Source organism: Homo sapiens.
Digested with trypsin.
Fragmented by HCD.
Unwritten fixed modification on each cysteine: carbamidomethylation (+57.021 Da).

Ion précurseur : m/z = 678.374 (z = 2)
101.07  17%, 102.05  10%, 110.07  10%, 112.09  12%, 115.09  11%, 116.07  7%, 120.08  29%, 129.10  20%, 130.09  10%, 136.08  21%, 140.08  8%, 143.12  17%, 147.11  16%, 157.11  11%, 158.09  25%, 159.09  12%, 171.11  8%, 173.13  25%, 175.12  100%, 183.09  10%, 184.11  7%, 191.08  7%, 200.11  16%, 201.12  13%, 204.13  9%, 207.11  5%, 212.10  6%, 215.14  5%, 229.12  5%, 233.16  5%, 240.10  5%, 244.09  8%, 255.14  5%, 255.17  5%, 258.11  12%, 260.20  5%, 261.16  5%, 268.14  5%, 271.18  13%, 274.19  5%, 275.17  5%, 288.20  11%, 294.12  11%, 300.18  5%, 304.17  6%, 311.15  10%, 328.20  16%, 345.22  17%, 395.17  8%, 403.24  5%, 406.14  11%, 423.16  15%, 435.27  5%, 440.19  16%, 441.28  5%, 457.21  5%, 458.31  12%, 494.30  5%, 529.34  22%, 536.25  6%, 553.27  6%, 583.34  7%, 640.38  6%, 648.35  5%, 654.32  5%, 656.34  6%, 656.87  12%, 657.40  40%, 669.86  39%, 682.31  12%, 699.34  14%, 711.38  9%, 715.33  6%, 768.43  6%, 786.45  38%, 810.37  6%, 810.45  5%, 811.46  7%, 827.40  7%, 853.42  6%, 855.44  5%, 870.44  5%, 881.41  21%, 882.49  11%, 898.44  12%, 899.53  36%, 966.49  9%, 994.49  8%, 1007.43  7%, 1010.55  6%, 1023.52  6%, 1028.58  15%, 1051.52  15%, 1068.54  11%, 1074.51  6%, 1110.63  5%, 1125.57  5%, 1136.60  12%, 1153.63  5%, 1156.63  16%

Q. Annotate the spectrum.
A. 175.12 -> y1, 288.20 -> y2, 345.22 -> y3, 458.31 -> y4, 529.34 -> y5, 657.40 -> y6, 786.45 -> y7, 899.53 -> y8, 1028.58 -> y9, 1156.63 -> y10, 200.11 -> b1, 457.21 -> b3, 699.34 -> b5, 827.40 -> b6, 898.44 -> b7, 1068.54 -> b9, 157.11 -> y1-H2O, 158.09 -> y1-NH3, 271.18 -> y2-NH3, 328.20 -> y3-NH3, 441.28 -> y4-NH3, 640.38 -> y6-NH3, 768.43 -> y7-H2O, 311.15 -> b2-NH3, 440.19 -> b3-NH3, 553.27 -> b4-NH3, 682.31 -> b5-NH3, 810.37 -> b6-NH3, 881.41 -> b7-NH3, 994.49 -> b8-NH3, 1051.52 -> b9-NH3, 300.18 -> a2, 870.44 -> a7, 669.86 -> precursor-NH3^2, 143.12 -> int LG-CO, 171.11 -> int LG, 240.10 -> int QE-H2O, 258.11 -> int QE, 101.07 -> imm(Q), 102.05 -> imm(E), 112.09 -> imm(R-NH3)

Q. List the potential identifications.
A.
1. [Carbamyl]-RQELEQALGIR (0.99)

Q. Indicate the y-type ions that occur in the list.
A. y1, y2, y3, y4, y5, y6, y7, y8, y9 and y10.